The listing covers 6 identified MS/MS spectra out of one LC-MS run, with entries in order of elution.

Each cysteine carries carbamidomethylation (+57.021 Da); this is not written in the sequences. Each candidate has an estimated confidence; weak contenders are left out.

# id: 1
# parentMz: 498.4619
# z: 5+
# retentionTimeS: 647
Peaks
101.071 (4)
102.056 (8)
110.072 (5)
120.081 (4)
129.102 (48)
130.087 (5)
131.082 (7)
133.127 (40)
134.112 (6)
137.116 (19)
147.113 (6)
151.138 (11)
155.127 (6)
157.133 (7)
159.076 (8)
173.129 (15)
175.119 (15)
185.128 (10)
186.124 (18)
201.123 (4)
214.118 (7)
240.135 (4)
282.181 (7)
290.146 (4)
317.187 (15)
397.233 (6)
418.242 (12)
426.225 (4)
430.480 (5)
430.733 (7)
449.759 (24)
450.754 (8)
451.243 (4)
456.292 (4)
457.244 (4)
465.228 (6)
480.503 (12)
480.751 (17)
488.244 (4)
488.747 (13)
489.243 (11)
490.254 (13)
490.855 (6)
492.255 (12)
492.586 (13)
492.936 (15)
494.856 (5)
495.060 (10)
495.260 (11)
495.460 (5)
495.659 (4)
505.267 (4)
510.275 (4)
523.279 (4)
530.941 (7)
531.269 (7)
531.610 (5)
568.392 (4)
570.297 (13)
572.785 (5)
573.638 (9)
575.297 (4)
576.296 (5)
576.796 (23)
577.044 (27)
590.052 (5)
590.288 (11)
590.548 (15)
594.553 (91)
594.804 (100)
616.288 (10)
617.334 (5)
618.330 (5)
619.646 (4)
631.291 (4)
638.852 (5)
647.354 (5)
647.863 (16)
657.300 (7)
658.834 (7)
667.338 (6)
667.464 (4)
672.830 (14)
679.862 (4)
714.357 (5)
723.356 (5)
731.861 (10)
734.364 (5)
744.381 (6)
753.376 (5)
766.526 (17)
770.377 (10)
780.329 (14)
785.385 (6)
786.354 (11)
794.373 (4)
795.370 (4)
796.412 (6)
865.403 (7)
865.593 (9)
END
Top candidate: IANRDAEKKEGQEKEESKKDR (confidence 99%)
Molecular formula: C101H174N34O39
Protein match: 26S proteasome non-ATPase regulatory subunit 7 (PSMD7, P51665)
Protein's organism: Homo sapiens
Annotation:
imm Q 101.071
imm E 102.056
a2 157.133
y1 175.119
b2 185.128
y2 290.146
y5++ 317.187
y3 418.242
y10+++ 426.225
y12+++ 488.244
precursor-H2O^5 494.856
precursor-NH3^5 495.060
precursor-NH3^5 isotope 495.260
precursor-NH3^5 2nd isotope 495.460
precursor-NH3^5 3rd isotope 495.659
y8++ 510.275
y13+++ 530.941
b5 570.297
y14+++ 573.638
b15+++ 576.296
y11++ 667.338
y12++ 731.861
b7 770.377

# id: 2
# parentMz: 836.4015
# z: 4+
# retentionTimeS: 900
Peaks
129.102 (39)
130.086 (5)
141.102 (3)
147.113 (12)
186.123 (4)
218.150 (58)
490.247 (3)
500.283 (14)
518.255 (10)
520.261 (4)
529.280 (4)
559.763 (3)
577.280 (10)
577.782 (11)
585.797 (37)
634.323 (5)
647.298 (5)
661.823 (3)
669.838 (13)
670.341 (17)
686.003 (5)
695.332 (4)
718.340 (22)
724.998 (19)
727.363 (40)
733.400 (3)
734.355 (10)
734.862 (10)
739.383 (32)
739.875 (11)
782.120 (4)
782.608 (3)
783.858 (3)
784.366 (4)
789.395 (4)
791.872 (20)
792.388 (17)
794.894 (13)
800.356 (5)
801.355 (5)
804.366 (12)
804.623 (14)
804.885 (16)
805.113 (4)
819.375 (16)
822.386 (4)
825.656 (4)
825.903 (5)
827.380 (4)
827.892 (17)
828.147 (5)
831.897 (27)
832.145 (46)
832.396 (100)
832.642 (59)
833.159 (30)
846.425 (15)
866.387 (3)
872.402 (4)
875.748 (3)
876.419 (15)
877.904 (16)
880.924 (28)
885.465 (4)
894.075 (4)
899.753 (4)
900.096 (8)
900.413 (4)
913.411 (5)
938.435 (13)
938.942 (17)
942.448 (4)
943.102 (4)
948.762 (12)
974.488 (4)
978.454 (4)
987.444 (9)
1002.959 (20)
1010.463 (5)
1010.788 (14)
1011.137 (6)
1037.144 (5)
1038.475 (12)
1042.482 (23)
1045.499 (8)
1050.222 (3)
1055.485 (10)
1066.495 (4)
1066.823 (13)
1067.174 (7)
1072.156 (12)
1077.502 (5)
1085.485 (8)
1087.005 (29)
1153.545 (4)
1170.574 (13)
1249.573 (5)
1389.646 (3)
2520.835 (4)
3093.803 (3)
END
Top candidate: KGKADAGKEGNNPAEN(+0.98)GDAKTDQAQKAEGAGDAK (confidence 99%)
Molecular formula: C134H220N44O56
Protein match: Non-histone chromosomal protein HMG-17 (HMGN2, P05204)
Protein's organism: Homo sapiens
Annotation:
y1-H2O 129.102
y1-NH3 130.086
y1 147.113
b2 186.123
y2 218.150
b5 500.283
y6 518.255
b11-NH3++ 520.261
b12-NH3++ 577.280
b12-NH3++ isotope 577.782
b12++ 585.797
b13++ 634.323
y7 647.298
b14++ 669.838
b14++ isotope 670.341
y14++ 695.332
y8 718.340
y22+++ 724.998
b15++ 734.355
b15++ isotope 734.862
b16++ 791.872
y16++ 794.894
precursor-H2O++++ 831.897
precursor-NH3++++ 832.145
precursor-NH3++++ isotope 832.396
precursor-NH3++++ 2nd isotope 832.642
y9 846.425
y18-NH3++ 872.402
b26+++ 875.748
b18++ 877.904
y18++ 880.924
b9 885.465
b19++ 913.411
y19++ 938.435
y19++ isotope 938.942
b28+++ 942.448
y10 974.488
y20++ 1002.959
y31+++ 1010.463
y21++ 1038.475
b32+++ 1042.482
y33+++ 1072.156
b22++ 1085.485
y22++ 1087.005
b12-NH3 1153.545
b12 1170.574
y14 1389.646

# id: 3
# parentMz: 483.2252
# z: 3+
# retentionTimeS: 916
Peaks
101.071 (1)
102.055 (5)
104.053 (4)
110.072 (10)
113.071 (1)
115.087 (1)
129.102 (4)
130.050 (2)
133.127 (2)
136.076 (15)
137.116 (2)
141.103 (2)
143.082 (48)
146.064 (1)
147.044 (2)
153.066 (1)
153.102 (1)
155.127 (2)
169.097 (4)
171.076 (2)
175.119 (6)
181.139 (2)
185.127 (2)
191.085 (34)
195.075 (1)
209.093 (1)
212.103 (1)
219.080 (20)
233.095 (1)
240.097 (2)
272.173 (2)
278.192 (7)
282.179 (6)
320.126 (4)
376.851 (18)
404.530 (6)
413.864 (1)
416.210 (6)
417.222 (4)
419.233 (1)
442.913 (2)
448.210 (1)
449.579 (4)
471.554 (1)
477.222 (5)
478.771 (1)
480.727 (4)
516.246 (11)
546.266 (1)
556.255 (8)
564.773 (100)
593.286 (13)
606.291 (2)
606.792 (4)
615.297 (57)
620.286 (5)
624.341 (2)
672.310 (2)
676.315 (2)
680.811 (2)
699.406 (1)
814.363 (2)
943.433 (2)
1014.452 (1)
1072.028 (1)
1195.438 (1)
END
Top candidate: SMTPAEREENQR (confidence 99%)
Molecular formula: C56H94N20O23S
Protein match: Nucleosome-remodeling factor subunit BPTF (BPTF, Q12830)
Protein's organism: Homo sapiens
Annotation:
imm Q 101.071
imm E 102.055
imm M 104.053
int. PA-CO 141.103
int. PA 169.097
y1 175.119
a2 191.085
b2 219.080
int. MT 233.095
b3 320.126
y9+++ 376.851
y6++ 416.210
y3 417.222
precursor-H2O+++ 477.222
y7++ 480.727
y8++ 516.246
y4 546.266
y9-NH3++ 556.255
y9++ 564.773
y10-H2O++ 606.291
y10-NH3++ 606.792
y10++ 615.297
y11-NH3++ 672.310
y11++ 680.811
y7-NH3 943.433
y8-NH3 1014.452

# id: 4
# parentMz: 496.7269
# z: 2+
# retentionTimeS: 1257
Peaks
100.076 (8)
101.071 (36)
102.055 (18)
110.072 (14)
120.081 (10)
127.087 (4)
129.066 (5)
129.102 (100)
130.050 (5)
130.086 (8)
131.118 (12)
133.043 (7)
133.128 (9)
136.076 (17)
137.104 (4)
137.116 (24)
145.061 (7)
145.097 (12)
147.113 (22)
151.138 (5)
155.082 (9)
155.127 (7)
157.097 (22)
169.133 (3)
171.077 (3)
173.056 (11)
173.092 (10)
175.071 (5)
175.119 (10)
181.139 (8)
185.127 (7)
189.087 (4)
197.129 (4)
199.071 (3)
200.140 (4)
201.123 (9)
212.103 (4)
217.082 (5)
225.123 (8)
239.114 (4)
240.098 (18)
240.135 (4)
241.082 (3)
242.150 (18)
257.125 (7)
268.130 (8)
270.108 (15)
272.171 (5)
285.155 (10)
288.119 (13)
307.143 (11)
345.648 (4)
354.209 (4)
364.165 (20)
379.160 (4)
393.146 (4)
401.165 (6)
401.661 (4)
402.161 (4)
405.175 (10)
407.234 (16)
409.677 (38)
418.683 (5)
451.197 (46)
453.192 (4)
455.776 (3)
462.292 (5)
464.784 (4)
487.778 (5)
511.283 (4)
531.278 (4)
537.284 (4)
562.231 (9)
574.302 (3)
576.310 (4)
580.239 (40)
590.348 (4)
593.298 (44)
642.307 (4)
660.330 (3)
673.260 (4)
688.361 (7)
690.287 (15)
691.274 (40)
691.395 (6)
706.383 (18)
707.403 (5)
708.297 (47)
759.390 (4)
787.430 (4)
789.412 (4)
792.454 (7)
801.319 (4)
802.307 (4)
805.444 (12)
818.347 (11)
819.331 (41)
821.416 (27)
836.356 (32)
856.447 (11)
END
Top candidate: (+43.01)-IQQESGCK (confidence 99%)
Molecular formula: C38H65N13O16S
Protein match: Far upstream element-binding protein 1 (FUBP1, Q96AE4)
Protein's organism: Homo sapiens
Annotation:
imm Q 101.071
imm E 102.055
a1 129.102
y1-NH3 130.086
imm C(cam) 133.043
int. SG 145.061
y1 147.113
b1 157.097
int. ES-CO 189.087
int. ES-H2O 199.071
int. ES 217.082
int. QQ 257.125
b2-NH3 268.130
b2 285.155
y2 307.143
y6-H2O++ 345.648
y3 364.165
int. QESG 402.161
y7-H2O++ 409.677
y7++ 418.683
y4 451.197
y5-H2O 562.231
y5 580.239
y6-H2O 690.287
y6-NH3 691.274
y6 708.297
y7-H2O 818.347
y7-NH3 819.331
y7 836.356

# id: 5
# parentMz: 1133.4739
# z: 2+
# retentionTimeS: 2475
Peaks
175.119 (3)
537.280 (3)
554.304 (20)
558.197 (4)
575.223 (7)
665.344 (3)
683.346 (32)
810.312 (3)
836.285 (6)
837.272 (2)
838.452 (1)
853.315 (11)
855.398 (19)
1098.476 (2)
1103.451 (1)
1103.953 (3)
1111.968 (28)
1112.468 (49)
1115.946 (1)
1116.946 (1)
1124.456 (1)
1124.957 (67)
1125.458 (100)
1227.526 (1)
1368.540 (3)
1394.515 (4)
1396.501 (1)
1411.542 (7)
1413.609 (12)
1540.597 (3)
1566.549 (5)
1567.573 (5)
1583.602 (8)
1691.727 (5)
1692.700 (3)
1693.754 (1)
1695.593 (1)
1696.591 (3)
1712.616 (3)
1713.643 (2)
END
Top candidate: (+43.01)-MREDYDSVEQDGDEPGPQR (confidence 90%)
Molecular formula: C90H136N28O39S
Protein match: RNA-binding protein 8A (RBM8A, Q9Y5S9)
Protein's organism: Homo sapiens
Annotation:
y1 175.119
y5-NH3 537.280
y5 554.304
b4-NH3 558.197
b4 575.223
y6-H2O 665.344
y6 683.346
b6-NH3 836.285
b6 853.315
y8 855.398
y10 1098.476
precursor-H2O++ 1124.456
precursor-NH3++ 1124.957
precursor-NH3++ isotope 1125.458
y11 1227.526
b11-NH3 1394.515
b11 1411.542
y13 1413.609
b13-NH3 1566.549
b13 1583.602
y15 1691.727
b14-NH3 1695.593
b14-NH3 isotope 1696.591
b14 1712.616

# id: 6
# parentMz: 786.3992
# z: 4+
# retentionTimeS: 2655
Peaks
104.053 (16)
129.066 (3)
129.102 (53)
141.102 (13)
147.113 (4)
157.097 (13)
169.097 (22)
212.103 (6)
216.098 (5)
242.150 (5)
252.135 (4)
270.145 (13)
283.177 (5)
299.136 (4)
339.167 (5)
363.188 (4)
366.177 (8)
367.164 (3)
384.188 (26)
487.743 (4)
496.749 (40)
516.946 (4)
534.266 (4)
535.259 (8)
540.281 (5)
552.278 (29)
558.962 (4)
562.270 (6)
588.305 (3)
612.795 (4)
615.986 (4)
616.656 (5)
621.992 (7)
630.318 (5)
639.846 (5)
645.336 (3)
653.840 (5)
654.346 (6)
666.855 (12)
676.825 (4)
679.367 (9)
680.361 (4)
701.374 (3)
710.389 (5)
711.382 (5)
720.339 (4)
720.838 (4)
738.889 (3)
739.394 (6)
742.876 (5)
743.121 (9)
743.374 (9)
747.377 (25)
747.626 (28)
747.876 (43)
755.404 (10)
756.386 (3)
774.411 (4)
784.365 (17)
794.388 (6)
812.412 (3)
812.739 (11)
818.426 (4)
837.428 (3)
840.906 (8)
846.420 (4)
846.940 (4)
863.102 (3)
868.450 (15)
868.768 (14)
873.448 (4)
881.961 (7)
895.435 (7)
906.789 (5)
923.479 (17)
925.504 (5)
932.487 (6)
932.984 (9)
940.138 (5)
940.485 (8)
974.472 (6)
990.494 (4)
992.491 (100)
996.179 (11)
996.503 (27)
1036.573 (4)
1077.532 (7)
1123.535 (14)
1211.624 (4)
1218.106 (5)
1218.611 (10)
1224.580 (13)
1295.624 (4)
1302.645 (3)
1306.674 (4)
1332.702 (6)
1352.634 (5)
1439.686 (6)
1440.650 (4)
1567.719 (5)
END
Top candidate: GVPATNPAPGKGTGSGLIGASGATMPTDTSKSEK (confidence 99%)
Molecular formula: C131H220N38O49S
Protein match: Chromobox protein homolog 2 (CBX2, Q14781)
Protein's organism: Homo sapiens
Annotation:
imm M 104.053
int. GA 129.066
a2 129.102
int. PA-CO 141.102
y1 147.113
b2 157.097
int. PA 169.097
int. NP 212.103
int. TN 216.098
int. IGA 242.150
int. PAT-H2O 252.135
int. PAT 270.145
int. PGK 283.177
y3 363.188
int. PATN 384.188
y9-H2O++ 487.743
y9++ 496.749
b6 540.281
int. PATNPA 552.278
y10++ 562.270
y11++ 612.795
y13++ 676.825
y6 679.367
y14++ 720.339
y14++ isotope 720.838
y32++++ 747.377
y32++++ isotope 747.626
y32++++ 2nd isotope 747.876
y16++ 784.365
y7 794.388
y26+++ 812.412
y17++ 840.906
y28+++ 868.450
y8 895.435
y30+++ 940.138
y9-H2O 974.472
y9 992.491
y32+++ 996.179
y10 1123.535
y26++ 1218.106
y26++ isotope 1218.611
y11 1224.580
y12 1295.624
y13 1352.634
y14 1439.686
y16 1567.719

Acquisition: Material from Homo sapiens was analysed. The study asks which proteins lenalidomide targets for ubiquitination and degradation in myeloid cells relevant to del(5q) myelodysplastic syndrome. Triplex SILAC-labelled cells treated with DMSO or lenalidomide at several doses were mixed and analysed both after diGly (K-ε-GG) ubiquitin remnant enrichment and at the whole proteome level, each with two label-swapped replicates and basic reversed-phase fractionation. Recorded for this sample: extract: whole proteome; method: triplex SILAC (light/medium/heavy), basic reversed-phase fractionation, Q Exactive; silac mix: light DMSO, medium lenalidomide 1 uM, heavy lenalidomide 10 uM; fraction: 04. Digestion of the proteins employed trypsin. For these spectra the fragmentation method was HCD.